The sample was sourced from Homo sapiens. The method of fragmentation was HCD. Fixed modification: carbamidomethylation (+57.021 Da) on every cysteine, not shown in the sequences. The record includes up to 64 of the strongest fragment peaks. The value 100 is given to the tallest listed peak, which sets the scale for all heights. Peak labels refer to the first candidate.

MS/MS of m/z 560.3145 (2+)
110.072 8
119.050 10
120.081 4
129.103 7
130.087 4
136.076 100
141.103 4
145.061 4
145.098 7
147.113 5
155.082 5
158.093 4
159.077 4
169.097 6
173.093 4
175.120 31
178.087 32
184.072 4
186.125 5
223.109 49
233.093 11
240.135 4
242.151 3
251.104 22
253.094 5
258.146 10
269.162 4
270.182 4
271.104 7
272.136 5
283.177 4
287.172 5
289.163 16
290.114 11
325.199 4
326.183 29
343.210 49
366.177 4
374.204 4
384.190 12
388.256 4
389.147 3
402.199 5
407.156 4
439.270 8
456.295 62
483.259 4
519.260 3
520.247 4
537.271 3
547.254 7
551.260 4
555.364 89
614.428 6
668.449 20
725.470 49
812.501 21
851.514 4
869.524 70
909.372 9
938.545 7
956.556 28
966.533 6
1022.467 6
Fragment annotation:
y1 175.120
y3 343.210
y4 456.295
y5 555.364
y6 668.449
y7 725.470
y8 812.501
y9 869.524
y10 956.556
b2 251.104
y1-NH3 158.093
y3-H2O 325.199
y3-NH3 326.183
y4-NH3 439.270
y9-H2O 851.514
y10-H2O 938.545
b2-H2O 233.093
b3-H2O 290.114
b6-H2O 547.254
a2 223.109
internal PA-CO 141.103
internal SG 145.061
internal PA 169.097
internal SGL-H2O 240.135
internal SGL 258.146
internal GLV 270.182
immonium Y 136.076
Rank 1: YSGSGLVLPAR
Posterior probability: 99%
Modifications: none
Molecular formula: C50H82N14O15
Calculated mass: 1118.6084 Da
Precursor mass error: +5.4 ppm
Protein match: Kelch-like protein 34 (KLHL34, Q8N239)
Protein's organism: Homo sapiens
Observed mass: 1118.614 Da